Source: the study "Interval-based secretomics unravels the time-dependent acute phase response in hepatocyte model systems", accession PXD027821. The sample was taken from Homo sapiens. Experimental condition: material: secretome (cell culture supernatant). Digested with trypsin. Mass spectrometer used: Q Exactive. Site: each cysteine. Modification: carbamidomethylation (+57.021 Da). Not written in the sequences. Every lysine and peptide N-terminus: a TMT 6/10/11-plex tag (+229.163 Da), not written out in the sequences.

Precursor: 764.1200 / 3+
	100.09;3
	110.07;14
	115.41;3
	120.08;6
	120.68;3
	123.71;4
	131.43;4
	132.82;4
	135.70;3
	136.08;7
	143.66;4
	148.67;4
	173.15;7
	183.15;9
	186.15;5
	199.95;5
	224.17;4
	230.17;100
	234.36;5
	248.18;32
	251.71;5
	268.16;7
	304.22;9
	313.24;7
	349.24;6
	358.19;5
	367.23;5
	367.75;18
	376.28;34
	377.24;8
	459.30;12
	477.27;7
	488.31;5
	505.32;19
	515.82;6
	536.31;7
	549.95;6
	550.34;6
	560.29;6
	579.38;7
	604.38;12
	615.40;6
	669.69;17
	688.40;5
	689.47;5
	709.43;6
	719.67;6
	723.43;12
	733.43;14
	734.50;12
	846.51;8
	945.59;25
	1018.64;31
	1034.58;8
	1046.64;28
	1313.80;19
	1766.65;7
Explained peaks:
  376.28 y1 +K
  505.32 y2 +E
  604.38 y3 +V
  733.43 y4 +E
  846.51 y5 +L
  1034.58 y7 +GM
  377.24 b1 +F
  734.50 b2 +K
  367.75 b2++
  945.59 b4 +PN
  1046.64 b5 +T
  1313.80 b8 +PIG
  349.24 a1
  1018.64 a5
  268.16 internal PIG
  120.08 F immonium
  230.17 intact tag
Proposed peptides:
#1 FKPNTPIGMLEVEK [0.99]
Mods: only the fixed ones | Chemical formula: C97[13C]12H179N20[15N]3O27S | Monoisotopic mass: 2289.3375 Da | Matched intensity: 56% | Bonds covered: 11 of 13 | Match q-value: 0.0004 | Source protein: Cordon-bleu protein-like 1 (COBLL1, Q53SF7) | Location: 112-125